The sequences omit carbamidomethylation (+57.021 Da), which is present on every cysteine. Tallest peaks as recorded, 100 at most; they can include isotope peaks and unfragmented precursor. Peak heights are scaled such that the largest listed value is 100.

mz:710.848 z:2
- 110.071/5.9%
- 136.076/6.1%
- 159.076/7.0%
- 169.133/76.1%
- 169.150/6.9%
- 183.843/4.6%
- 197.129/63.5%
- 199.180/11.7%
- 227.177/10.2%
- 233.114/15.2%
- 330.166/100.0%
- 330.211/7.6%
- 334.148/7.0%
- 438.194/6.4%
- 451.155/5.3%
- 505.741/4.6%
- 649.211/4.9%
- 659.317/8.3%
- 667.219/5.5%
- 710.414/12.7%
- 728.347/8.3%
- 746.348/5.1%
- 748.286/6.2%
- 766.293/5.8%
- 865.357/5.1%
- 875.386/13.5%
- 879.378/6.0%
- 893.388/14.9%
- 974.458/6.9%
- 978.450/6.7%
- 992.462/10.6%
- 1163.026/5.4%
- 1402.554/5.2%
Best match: LLDTDTSM(+15.99)VVPVD
Confidence in the match: 99%
Mods: oxidation on M8
Chemical formula: C60H101N13O24S
Theoretical neutral mass: 1419.6803 Da
Cleavages seen: 8 of 12
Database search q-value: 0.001
From protein: Cytochrome c oxidase subunit 2 (COX2, P00410)
Residues: 160-172
Peptide ends: one end was not made by the enzyme
Order taken from the database: D3-T4, D5-T6, V12-D13
Fragment matches: 169.133 internal VP-CO, 197.129 internal VP, 199.180 a_2, 227.177 b_2, 233.114 y_2, 330.166 y_3, 659.317 b_6, 728.347 b_7-H2O, 746.348 b_7, 875.386 b_8-H2O, 893.388 b_8, 974.458 b_9-H2O, 978.450 y_9, 992.462 b_9

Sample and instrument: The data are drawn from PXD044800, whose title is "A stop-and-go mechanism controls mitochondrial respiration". The biological material was derived from Saccharomyces cerevisiae. Sample details: material: mitochondria. Proteins were subjected to digestion with trypsin. Data were collected on Orbitrap Exploris 480.